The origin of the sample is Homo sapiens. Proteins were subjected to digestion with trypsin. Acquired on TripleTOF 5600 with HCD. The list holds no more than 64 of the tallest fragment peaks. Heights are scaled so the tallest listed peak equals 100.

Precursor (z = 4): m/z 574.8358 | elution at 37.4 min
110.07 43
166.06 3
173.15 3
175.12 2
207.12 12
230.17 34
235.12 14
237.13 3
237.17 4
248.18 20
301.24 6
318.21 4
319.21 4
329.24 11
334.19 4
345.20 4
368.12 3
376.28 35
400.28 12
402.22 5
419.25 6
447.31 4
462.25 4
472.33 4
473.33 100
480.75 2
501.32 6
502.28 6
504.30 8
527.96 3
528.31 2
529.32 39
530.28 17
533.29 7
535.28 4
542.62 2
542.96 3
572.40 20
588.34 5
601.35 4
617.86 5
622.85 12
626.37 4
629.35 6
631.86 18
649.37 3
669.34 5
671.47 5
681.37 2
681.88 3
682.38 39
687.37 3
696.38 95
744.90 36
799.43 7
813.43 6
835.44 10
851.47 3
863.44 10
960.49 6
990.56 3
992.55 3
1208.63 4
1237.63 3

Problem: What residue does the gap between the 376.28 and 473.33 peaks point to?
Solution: Observed 97.05, residue mass 97.05, matched to proline (P).

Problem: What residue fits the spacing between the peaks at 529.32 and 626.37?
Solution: The spacing of 97.05 matches proline (P), whose residue mass is 97.05.

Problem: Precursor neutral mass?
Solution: In daltons, 2295.314, from (m/z − 1.00728) × 4.

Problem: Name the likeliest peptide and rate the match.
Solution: {"[+229.1629]-VAEPPQRPASEPHVVPK[+229.1629]": 0.99}

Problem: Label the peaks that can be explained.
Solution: 110.07: immonium H, 207.12: internal-PH-CO, 230.17: intact tag, 235.12: internal-PH, 237.13: internal-HV, 237.17: y2^2, 301.24: a1, 329.24: b1, 334.19: internal-PHV, 376.28: y1, 400.28: b2, 473.33: y2, 501.32: a3, 504.30: b7^2, 529.32: b3, 542.62: b13^3, 542.96: b13^3 13C, 572.40: y3, 588.34: b9^2, 622.85: b10-H2O^2, 626.37: b4, 631.86: b10^2, 671.47: y4, 687.37: b11-H2O^2, 696.38: b11^2, 744.90: b12^2, 813.43: b13^2, 990.56: b7-NH3

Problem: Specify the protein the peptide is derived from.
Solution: Titin (TTN, Q8WZ42), residues 746 to 762.

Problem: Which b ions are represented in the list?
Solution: b1, b2, b3, b4, b7, b9, b10, b11, b12 and b13.

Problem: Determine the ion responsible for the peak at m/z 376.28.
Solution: The peak at m/z 376.28 comes from y1, that is, the last residue (K), charge 1+.